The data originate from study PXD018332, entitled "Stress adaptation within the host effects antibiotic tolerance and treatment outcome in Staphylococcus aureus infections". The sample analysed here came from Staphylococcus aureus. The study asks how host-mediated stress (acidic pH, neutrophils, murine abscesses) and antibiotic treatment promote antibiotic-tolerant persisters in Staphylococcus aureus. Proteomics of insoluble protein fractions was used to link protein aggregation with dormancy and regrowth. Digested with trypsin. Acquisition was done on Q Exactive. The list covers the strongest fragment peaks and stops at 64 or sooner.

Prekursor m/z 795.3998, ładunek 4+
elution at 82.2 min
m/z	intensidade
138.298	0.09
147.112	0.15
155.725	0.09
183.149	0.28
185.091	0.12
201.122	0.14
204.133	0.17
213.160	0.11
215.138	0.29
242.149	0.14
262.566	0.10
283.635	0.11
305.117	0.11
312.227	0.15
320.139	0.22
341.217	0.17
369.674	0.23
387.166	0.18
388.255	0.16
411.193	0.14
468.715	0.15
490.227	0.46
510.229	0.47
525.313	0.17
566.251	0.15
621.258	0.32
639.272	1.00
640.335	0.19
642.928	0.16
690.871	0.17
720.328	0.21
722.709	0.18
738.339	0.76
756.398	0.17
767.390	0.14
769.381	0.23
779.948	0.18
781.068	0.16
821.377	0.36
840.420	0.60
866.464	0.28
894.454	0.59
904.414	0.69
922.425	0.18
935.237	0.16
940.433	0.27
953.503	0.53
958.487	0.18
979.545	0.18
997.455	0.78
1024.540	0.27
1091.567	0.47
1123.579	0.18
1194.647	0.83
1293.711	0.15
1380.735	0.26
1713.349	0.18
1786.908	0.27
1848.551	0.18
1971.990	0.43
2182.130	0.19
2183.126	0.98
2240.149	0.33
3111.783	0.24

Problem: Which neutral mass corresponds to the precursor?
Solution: 3177.570 Da [(m/z − 1.00728) × 4].

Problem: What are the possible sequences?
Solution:
  HTDGVEVTTGPLGQGFAMSVGLALAEDHLAGK, probability 0.99

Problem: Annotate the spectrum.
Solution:
y1	147.112
internal-VT	201.122
y2	204.133
internal-GLA	242.149
b6²⁺	320.139
internal-VGLA	341.217
b7²⁺	369.674
y4	388.255
b8-H2O²⁺	411.193
b10-H2O²⁺	490.227
b5	510.229
y5	525.313
b6-H2O	621.258
b6	639.272
y6	640.335
y14²⁺	690.871
b7-H2O	720.328
b7	738.339
y15²⁺	756.398
y7	769.381
b8-H2O	821.377
y8	840.420
b9-H2O	922.425
b9	940.433
y9	953.503
b10	997.455
y10	1024.540
y22²⁺	1091.567
y12	1194.647
y13	1293.711
y14	1380.735
y18	1786.908
y20	1971.990
y22	2182.130

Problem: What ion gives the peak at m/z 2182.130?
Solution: m/z 2182.130 is identified as y22, representing the last 22 residues (PLGQGFAMSVGLALAEDHLAGK), charge 1+.

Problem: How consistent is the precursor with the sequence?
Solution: Since the calculated m/z is 795.4014, the error works out to -2.0 ppm.

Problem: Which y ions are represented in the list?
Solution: y1, y2, y4, y5, y6, y7, y8, y9, y10, y12, y13, y14, y15, y18, y20 and y22.